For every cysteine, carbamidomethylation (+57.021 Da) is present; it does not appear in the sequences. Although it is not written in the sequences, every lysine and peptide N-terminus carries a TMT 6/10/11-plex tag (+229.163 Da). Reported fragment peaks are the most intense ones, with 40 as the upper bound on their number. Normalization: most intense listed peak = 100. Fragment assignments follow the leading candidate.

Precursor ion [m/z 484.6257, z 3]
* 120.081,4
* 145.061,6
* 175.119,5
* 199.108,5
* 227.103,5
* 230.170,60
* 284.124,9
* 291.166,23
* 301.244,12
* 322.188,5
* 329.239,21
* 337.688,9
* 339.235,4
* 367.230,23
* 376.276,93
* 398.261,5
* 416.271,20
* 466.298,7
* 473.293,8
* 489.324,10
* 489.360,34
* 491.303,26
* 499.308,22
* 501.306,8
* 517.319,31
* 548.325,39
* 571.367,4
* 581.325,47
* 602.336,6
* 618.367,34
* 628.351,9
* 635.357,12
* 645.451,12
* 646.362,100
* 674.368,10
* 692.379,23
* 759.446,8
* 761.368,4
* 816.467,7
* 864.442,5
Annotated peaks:
- 376.276: y1
- 489.360: y2
- 645.451: y4
- 367.230: b1
- 466.298: b2
- 581.325: b3
- 291.166: b3^2
- 864.442: b6
- 339.235: a1
- 284.124: int. PEG
- 230.170: intact tag
Matches:
- HVDPEGVIK, probability 99%
Chemical formula: C60[13C]8H112N14[15N]2O18
Precursor mass error: +0.2 ppm
Share of listed intensity explained: 41%
Cleavages seen: 7 of 8
Protein: Holocarboxylase synthetase (Hlcs, D4AA38)
Neutral mass: 1450.855 Da
Order not fixed by the main ion series: P4-E5

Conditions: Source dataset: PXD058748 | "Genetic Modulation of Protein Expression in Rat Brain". Species: Rattus norvegicus. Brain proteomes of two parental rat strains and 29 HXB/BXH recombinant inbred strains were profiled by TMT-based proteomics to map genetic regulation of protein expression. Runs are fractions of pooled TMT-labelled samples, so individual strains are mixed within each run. Experimental condition: material: whole brain. Digestion was done with trypsin. Which instrument and fragmentation? Orbitrap Fusion and HCD.